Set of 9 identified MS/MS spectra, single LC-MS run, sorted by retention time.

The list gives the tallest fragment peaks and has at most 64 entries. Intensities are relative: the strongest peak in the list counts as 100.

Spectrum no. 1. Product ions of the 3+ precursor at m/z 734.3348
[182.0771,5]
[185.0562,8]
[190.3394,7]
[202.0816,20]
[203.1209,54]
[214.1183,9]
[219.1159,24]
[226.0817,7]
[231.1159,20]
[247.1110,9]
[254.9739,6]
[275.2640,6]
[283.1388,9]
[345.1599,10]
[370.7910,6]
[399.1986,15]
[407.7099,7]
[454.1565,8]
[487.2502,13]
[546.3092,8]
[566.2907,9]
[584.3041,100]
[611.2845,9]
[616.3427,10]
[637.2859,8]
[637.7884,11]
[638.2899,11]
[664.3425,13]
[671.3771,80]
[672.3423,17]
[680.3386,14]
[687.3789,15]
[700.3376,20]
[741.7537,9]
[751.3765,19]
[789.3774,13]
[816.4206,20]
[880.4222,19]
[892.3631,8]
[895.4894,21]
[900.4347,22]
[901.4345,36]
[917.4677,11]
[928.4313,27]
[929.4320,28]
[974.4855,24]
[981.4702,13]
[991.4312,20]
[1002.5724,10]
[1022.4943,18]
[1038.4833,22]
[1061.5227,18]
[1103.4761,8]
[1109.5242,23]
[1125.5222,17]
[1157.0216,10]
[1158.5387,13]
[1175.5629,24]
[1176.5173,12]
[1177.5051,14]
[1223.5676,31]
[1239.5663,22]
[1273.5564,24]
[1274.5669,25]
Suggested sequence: SRPSGGSAPMPGQSDEDEQIR
P(correct): 90%
Calculated monoisotopic mass: 2199.9815 Da
Matched intensity: 23%
Bonds covered: 6 of 20
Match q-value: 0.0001
Order not fixed by the main ion series: S1-A8, G12-Q13, S14-D15, E16-R21
Annotation:
ion	m/z
y6+	789.3774
y8+	991.4312
y10+	1176.5173
y11+	1273.5564
y11++	637.2859
b8+	700.3376
b9++	399.1986
b10+	928.4313
b7-H2O+	611.2845
a8+	672.3423
a10+	900.4347
y11++ isotope	637.7884
y11++ 2nd isotope	638.2899
b10+ isotope	929.4320
y11+ isotope	1274.5669

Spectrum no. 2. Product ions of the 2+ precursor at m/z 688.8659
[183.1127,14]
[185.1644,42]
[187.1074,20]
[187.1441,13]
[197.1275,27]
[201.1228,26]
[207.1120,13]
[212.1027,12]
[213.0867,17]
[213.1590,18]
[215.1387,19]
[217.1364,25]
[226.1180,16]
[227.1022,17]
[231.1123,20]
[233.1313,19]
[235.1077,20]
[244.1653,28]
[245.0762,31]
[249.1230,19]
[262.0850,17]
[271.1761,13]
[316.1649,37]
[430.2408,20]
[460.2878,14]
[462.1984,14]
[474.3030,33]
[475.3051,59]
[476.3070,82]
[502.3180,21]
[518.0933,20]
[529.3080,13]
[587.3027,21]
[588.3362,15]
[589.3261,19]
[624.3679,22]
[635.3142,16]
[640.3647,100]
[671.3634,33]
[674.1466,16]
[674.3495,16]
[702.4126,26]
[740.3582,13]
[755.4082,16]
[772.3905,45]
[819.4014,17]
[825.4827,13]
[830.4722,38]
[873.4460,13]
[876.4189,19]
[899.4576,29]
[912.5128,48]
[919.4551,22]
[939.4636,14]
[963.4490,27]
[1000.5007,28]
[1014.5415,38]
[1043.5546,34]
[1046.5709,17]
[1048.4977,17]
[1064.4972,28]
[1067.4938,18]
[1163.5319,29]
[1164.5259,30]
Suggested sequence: FSVMSGKPPEGLK
P(correct): 90%
Calculated monoisotopic mass: 1375.7170 Da
Matched intensity: 17%
Bonds covered: 5 of 12
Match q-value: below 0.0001
Order not fixed by the main ion series: F1-S2, G6-K7, P8-K13
Annotation:
ion	m/z
y6+	640.3647
y8+	825.4827
y9+	912.5128
y10+	1043.5546
b2+	235.1077
b3-H2O+	316.1649
a2+	207.1120
Probably mixed in: VTLTSGPLSEAM(+15.99)R [z=2] - b2+ 201.1228, y7+ 819.4014, y8+ 876.4189, y9+ 963.4490, y10+ 1064.4972

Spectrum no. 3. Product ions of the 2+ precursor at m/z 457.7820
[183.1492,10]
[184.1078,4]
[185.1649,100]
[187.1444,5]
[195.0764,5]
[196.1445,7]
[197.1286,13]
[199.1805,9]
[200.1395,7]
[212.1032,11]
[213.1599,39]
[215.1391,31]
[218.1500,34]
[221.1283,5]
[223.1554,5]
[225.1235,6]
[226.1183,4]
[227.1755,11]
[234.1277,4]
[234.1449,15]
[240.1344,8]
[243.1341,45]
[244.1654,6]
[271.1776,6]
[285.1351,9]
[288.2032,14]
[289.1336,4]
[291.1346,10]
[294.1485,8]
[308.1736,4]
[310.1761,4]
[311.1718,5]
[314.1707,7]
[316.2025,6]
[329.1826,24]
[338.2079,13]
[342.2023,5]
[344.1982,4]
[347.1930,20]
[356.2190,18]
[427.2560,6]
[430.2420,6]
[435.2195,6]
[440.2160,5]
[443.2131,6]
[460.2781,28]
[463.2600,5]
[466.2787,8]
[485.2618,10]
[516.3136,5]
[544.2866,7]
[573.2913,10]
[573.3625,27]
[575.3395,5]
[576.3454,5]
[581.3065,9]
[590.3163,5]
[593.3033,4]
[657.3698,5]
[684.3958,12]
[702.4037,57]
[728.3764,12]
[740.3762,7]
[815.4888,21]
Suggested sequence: VLEILEAK
P(correct): 99%
Calculated monoisotopic mass: 913.5484 Da
Matched intensity: 65%
Bonds covered: 6 of 7
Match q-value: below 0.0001
Order not fixed by the main ion series: A7-K8
Annotation:
ion	m/z
y2+	218.1500
y3+	347.1930
y4+	460.2781
y5+	573.3625
y6+	702.4037
y7+	815.4888
b2+	213.1599
b3+	342.2023
y2-H2O+	200.1395
y3-H2O+	329.1826
y6-H2O+	684.3958
a2+	185.1649
internal-IL-CO	199.1805
internal-LE-CO	215.1391
internal-LE-H2O	225.1235
internal-IL	227.1755
internal-LE	243.1341
internal-LEA	314.1707
internal-LEI-H2O	338.2079
internal-LEI	356.2190
internal-ILEA	427.2560
internal-EILE	485.2618

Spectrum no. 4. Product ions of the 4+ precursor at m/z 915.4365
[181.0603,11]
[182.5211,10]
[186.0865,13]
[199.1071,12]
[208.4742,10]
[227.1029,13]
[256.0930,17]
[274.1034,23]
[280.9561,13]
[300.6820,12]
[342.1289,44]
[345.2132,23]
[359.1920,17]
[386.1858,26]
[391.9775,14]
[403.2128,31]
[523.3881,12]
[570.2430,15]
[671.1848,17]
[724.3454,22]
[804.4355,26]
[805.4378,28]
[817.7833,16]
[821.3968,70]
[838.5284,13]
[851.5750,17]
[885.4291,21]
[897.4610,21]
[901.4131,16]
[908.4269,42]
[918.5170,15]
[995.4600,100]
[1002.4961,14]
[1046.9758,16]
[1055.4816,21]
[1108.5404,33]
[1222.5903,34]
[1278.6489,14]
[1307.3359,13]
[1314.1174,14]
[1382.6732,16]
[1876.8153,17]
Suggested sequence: ESGLPDEVKQHYINASPEDVEVNLSSPTGYPMR
P(correct): 90%
Calculated monoisotopic mass: 3657.7257 Da
Matched intensity: 57%
Bonds covered: 9 of 32
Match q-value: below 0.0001
Order not fixed by the main ion series: E1-G3, L4-D19, V20-V22, T28-Y30, P31-R33
Annotation:
ion	m/z
y3+	403.2128
y6+	724.3454
y7+	821.3968
y8+	908.4269
y9+	995.4600
y10+	1108.5404
y11+	1222.5903
b3+	274.1034
b19++	1055.4816
y3-NH3+	386.1858
b3-H2O+	256.0930
b19-NH3++	1046.9758
internal-NA	186.0865
internal-PT	199.1071
internal-PE	227.1029
internal-PDE	342.1289
internal-PEDVE	570.2430

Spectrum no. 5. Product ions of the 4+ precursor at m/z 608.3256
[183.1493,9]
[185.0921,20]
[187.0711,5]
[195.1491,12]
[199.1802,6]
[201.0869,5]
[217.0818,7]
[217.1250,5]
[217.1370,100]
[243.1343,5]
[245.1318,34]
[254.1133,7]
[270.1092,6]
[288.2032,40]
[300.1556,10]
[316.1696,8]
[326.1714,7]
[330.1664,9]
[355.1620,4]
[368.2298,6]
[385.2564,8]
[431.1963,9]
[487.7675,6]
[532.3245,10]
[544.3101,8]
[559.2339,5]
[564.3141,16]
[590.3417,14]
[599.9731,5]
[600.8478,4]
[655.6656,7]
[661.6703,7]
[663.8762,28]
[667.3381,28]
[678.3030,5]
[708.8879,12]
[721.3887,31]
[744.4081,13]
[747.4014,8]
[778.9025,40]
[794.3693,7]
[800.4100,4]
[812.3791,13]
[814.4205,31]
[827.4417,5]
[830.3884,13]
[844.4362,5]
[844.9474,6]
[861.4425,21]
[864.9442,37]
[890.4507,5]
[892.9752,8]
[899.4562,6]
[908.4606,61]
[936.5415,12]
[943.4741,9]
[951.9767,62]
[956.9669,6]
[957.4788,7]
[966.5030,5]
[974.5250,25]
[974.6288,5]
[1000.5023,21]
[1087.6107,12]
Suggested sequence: EALKADDSIASELLLNSEKDIR
P(correct): 90%
Calculated monoisotopic mass: 2429.2649 Da
Matched intensity: 22%
Bonds covered: 10 of 21
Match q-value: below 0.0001
Order not fixed by the main ion series: E1-A2, L3-S8, S11-E12, S17-D20, I21-R22
Annotation:
ion	m/z
y2+	288.2032
y6+	747.4014
y7+	861.4425
y8+	974.5250
y8++	487.7675
y9+	1087.6107
y9++	544.3101
y10++	600.8478
y12++	708.8879
y13++	744.4081
b2+	201.0869
b8+	830.3884
b9+	943.4741
y16-H2O++	892.9752
b8-H2O+	812.3791
internal-SEL	330.1664
Probably mixed in: MLADPSSTADDFSRPGHIFPLR [z=4] - b2+ 245.1318, b3+ 316.1696, y3+ 385.2564, b4+ 431.1963, y4+ 532.3245, y8+ 936.5415

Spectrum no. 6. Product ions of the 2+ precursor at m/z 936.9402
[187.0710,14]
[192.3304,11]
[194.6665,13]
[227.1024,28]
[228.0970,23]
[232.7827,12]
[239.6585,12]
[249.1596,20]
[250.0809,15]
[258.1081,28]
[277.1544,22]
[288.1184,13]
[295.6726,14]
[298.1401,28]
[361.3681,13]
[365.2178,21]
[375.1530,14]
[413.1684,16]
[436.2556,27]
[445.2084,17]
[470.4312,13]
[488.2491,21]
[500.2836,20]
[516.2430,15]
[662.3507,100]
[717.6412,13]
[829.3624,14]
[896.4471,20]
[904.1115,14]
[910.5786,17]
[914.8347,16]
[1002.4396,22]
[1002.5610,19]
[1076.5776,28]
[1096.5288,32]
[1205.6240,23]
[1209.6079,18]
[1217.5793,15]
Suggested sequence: STGEAMSLAESFPEAFAK
P(correct): 90%
Calculated monoisotopic mass: 1871.8611 Da
Matched intensity: 46%
Bonds covered: 7 of 17
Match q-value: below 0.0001
Order not fixed by the main ion series: S1-E4, A5-S7, A9-E10, S11-F12, P13-E14, F16-K18
Annotation:
ion	m/z
y3+	365.2178
y4+	436.2556
y6+	662.3507
y8+	896.4471
y10+	1096.5288
y11+	1209.6079
b4+	375.1530
b3-H2O+	228.0970
internal-GEA	258.1081
internal-TGE	288.1184
internal-PEA	298.1401
internal-FPEA	445.2084
internal-PEAFA	516.2430

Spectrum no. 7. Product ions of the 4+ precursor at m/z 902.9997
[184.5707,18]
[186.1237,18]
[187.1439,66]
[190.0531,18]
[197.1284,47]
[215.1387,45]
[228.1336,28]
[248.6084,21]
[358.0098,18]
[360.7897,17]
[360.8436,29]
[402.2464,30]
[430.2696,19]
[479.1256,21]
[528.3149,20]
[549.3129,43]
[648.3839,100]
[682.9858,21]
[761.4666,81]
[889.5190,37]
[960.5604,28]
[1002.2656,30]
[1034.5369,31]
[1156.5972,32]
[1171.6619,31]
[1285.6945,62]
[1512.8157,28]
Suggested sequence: LTTAQIHDIYLGKITNWKQVGGPNAQIVFVQR
P(correct): 90%
Calculated monoisotopic mass: 3607.9627 Da
Matched intensity: 72%
Bonds covered: 11 of 31
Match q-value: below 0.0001
Order not fixed by the main ion series: L1-T2, T3-Y10, L11-K18, Q19-V20, P23-N24, V30-R32
Annotation:
ion	m/z
y3+	402.2464
y4+	549.3129
y5+	648.3839
y6+	761.4666
y7+	889.5190
y8+	960.5604
y10+	1171.6619
y12+	1285.6945
y14+	1512.8157
b2+	215.1387
b10+	1156.5972
b2-H2O+	197.1284
a2+	187.1439
internal-GK	186.1237
internal-QV	228.1336

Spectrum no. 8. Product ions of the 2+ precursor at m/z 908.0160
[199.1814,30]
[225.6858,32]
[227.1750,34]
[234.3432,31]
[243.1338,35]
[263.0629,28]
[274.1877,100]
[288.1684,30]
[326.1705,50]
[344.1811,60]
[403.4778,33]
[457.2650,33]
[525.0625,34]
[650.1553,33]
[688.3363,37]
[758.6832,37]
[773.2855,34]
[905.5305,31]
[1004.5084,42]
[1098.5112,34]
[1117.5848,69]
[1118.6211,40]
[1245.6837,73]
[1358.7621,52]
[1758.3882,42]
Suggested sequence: ELTILKLEEPIFDVR
P(correct): 99%
Calculated monoisotopic mass: 1814.0190 Da
Matched intensity: 55%
Bonds covered: 7 of 14
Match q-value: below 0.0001
Order not fixed by the main ion series: E1-L2, E8-D13, V14-R15
Annotation:
ion	m/z
y2+	274.1877
y8+	1004.5084
y9+	1117.5848
y10+	1245.6837
y11+	1358.7621
b2+	243.1338
b3+	344.1811
b4+	457.2650
b3-H2O+	326.1705
internal-IL-CO	199.1814
internal-IL	227.1750

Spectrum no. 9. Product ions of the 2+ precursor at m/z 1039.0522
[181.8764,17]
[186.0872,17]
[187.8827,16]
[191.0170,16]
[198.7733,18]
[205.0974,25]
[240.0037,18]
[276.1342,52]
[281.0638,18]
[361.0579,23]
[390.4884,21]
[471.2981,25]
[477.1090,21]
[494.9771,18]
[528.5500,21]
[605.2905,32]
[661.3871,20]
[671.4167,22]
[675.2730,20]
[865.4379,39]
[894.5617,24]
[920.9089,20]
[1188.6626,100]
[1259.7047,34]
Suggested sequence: GFALTDNVAPLIFLNAADSK
P(correct): 90%
Calculated monoisotopic mass: 2076.0892 Da
Matched intensity: 51%
Bonds covered: 6 of 19
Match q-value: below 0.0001
Order not fixed by the main ion series: G1-F2, L4-D6, N7-V8, P10-I12, F13-K20
Annotation:
ion	m/z
y8+	865.4379
y11+	1188.6626
y12+	1259.7047
b2+	205.0974
b3+	276.1342
b6+	605.2905
internal-NA	186.0872
internal-PLIF	471.2981

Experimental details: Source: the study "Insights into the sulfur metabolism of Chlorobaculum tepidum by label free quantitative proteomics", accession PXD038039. The sample under study is from Chlorobaculum tepidum TLS. Experimental condition: material: whole cell lysate; time: 40 hours post incubation. Peptides were produced with trypsin as the protease. MS2 fragmentation method: HCD.